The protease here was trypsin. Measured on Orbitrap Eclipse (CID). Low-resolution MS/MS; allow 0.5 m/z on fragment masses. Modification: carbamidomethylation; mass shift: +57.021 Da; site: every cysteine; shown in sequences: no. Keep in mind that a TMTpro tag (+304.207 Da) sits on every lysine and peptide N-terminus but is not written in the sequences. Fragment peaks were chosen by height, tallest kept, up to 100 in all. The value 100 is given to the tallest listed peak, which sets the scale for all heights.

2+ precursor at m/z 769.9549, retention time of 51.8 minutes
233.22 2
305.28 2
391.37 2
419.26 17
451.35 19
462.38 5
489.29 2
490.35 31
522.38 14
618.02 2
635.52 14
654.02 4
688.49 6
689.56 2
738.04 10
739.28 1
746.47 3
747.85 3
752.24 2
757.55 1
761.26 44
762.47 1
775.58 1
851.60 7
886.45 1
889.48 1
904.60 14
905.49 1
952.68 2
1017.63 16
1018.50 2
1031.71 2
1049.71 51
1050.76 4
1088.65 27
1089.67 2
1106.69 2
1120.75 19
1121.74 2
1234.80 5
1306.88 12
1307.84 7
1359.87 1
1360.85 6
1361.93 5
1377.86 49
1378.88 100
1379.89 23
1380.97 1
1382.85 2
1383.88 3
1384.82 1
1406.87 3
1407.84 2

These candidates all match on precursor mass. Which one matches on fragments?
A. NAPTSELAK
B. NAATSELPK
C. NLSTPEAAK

Candidate A, NAPTSELAK.

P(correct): 99%
Fragment assignments:
mz,ion
391.37,a(1)
419.26,b(1)
451.35,y(1)
462.38,a(2)
490.35,b(2)
522.38,y(2)
635.52,y(3)
688.49,b(4)
689.56,b(4) iso1
746.47,y(4)-H2O
761.26,precursor-H2O^2
851.60,y(5)
904.60,b(6)
905.49,b(6) iso1
952.68,y(6)
1017.63,b(7)
1018.50,b(7) iso1
1031.71,y(7)-H2O
1049.71,y(7)
1050.76,y(7) iso1
1088.65,b(8)
1089.67,b(8) iso1
1120.75,y(8)
1121.74,y(8) iso1